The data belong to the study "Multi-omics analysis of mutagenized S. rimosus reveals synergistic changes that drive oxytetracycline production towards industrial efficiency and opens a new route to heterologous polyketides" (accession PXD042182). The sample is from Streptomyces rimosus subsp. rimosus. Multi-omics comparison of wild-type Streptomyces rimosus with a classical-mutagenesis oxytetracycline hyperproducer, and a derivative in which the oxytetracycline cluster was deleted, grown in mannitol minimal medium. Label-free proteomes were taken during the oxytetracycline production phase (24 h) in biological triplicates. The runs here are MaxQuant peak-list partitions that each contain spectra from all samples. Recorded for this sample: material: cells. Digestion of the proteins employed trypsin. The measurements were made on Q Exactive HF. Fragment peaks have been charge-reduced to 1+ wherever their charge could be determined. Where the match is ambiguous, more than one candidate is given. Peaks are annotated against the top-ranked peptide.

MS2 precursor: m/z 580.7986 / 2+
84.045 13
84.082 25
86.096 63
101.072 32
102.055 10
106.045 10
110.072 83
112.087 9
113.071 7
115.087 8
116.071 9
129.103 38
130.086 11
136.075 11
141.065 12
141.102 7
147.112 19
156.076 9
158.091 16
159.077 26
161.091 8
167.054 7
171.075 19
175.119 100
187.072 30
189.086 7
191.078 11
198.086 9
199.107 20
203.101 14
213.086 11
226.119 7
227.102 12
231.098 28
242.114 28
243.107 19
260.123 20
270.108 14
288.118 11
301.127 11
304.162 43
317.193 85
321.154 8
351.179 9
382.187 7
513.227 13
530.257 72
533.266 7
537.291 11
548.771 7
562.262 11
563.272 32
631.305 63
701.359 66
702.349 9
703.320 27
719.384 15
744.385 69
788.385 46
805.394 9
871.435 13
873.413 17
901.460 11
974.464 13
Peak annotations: 84.045 [Imm-E-H2O], 86.096 [Imm-L/I], 102.055 [Imm-E], 112.087 [Imm-R-NH3], 158.091 [y1-NH3], 161.091 [a2], 171.075 [b2-H2O], 175.119 [y1], 189.086 [b2], 242.114 [b3-H2O], 260.123 [b3], 270.108 [internal AES-H2O], 288.118 [internal AES], 317.193 [y3], 351.179 [y7²⁺], 533.266 [y5], 701.359 [y7], 788.385 [y8], 901.460 [y9]
Best hit: TSALSPAESAAR
Probability correct: 99%
PTMs: none | Elemental formula: C47H81N15O19 | Intensity explained: 37% | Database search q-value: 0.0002 | Protein match: Helix-turn-helix protein (SRIMR7_26785, A0ABY3Z6Y6) | Protein's organism: Streptomyces rimosus | Precursor neutral mass: 1159.583 Da